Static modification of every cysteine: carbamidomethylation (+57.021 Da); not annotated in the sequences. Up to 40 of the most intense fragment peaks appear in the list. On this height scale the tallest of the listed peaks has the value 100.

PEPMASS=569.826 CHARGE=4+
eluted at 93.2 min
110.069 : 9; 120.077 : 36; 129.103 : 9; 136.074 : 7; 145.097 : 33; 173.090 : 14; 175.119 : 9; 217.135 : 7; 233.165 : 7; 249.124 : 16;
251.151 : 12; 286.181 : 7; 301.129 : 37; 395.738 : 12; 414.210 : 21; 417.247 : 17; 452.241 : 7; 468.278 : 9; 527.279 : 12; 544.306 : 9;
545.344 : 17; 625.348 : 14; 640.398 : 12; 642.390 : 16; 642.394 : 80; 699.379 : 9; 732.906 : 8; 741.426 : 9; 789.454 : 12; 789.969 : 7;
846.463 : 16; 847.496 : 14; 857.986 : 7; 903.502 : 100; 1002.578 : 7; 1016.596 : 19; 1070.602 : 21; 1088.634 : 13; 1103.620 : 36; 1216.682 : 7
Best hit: TALLYHLTFLSLGGFPKLER
Confidence: 0.99
Alternatives: none close
Molecular formula: C109H170N26O27 | Intensity explained: 66% | Bonds covered: 14 of 19 | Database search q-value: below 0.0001 | Order taken from the database: T1-A2, L4-Y5, T8-F9, L18-E19
Interpreted peaks:
- y_1, 175.119
- y_3, 417.247
- y_4, 545.344
- y_5, 642.394
- y_6, 789.454
- y_8, 903.502
- y_9, 1016.596
- y_10, 1103.620
- y_11, 1216.682
- y_13 2+, 732.906
- y_15 2+, 857.986
- b_2, 173.090
- b_3, 286.181
- b_6, 699.379
- b_5-H2O, 544.306
- a_2, 145.097
- internal TF, 249.124
- internal HL, 251.151
- internal YH, 301.129
- internal PKLE, 468.278
- immonium H, 110.069
- immonium Y, 136.074

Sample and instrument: Sample origin: Cyprinus carpio. Sample conditions: material: skin mucus; treatment: Ichthyophthirius multifiliis exposure by cohabitation; time: 9 days post-exposure; group: exposed 9 days. Enzymatic digestion was performed using trypsin. The mass spectrometer was TripleTOF 5600.